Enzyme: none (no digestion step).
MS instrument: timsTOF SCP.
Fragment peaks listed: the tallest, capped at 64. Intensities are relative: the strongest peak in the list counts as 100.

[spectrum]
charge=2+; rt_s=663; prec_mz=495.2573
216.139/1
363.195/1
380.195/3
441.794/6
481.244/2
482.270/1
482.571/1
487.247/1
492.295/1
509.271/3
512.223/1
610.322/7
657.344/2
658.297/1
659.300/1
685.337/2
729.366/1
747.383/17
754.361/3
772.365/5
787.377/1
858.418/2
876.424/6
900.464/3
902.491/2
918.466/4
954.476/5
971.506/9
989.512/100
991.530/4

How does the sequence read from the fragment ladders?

Precursor: m/z 495.2573; charge: 2+; neutral mass: 988.500 Da.

We read the y series from the C-terminus, starting from water plus a proton (19.018):
y? 509.271: +490.253 = an unassigned stretch
y? 610.322: +101.051 = T
y? 747.383: +137.061 = H
y? 876.424: +129.041 = E
Delta mass, final y ion to intact peptide (MH+): 113.08 = L/I

b series (read from the N-terminus; start 1.007, a proton):
b? 380.195: +379.188 = an unassigned stretch
b? 481.244: +101.049 = T
b? 685.337: +204.093 = a gap (could be F + G, in either order)
b? 772.365: +87.028 = S
b? 900.464: +128.099 = K
From the final b ion to the full peptide (MH+, water subtracted): 71.03 = A

These steps get as far as LEHT{204.093}SKA, leaving the gaps open. Read L as L or I.

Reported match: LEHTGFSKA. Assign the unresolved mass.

204.093 = GF (calculated 204.090)
Whole peptide: calculated 988.498 Da, measured 988.500.

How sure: 99%
Peak assignments: 509.271 y5, 610.322 y6, 747.383 y7, 876.424 y8, 380.195 b3, 481.244 b4, 685.337 b6, 772.365 b7, 900.464 b8, 729.366 y7-18, 858.418 y8-18, 754.361 b7-18, 657.344 a6, 989.512 parent